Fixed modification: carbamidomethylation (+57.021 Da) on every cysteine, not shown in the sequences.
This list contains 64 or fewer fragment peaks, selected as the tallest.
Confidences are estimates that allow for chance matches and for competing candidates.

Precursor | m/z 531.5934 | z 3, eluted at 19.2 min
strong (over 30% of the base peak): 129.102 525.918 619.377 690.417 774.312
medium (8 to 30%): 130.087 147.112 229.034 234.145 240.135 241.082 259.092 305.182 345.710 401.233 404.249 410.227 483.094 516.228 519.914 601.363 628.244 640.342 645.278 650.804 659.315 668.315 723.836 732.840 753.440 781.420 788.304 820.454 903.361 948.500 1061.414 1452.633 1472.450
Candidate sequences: {"KEEEEEEASKVASK": "confident, 99%"}
Modified residues: none | Backbone bonds with an ion: 12 of 13 | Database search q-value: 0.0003 | Source protein: Alpha-internexin (INA, Q16352) | Species: Homo sapiens | Residues the ladder does not order: none
Assigned peaks: y_1-H2O at 129.10; precursor-NH3³⁺ at 525.92; y_6 at 619.38; y_7 at 690.42; b_6 at 774.31; y_4 at 404.25; b_7 at 903.36; y_13²⁺ at 732.84; y_1 at 147.11; b_5-NH3 at 628.24; EE internal at 259.09; b_5 at 645.28; y_9 at 948.50; y_2 at 234.15; y_3 at 305.18; b_13²⁺ at 723.84; y_12²⁺ at 668.32; b_2-H2O at 240.14; EE-H2O internal at 241.08; y_8-H2O²⁺ at 401.23; y_7²⁺ at 345.71; y_12-H2O²⁺ at 659.32; b_9 at 1061.41; y_6-H2O at 601.36; b_4 at 516.23; y_1-NH3 at 130.09; y_8²⁺ at 410.23

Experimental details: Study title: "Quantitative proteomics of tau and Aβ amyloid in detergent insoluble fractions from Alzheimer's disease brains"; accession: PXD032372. The origin of the sample is Homo sapiens. Experimental condition: material: frontal cortex; clinical group: Alzheimer's disease. Enzyme: trypsin. The measurements used Orbitrap Eclipse as the mass spectrometer and HCD for fragmentation.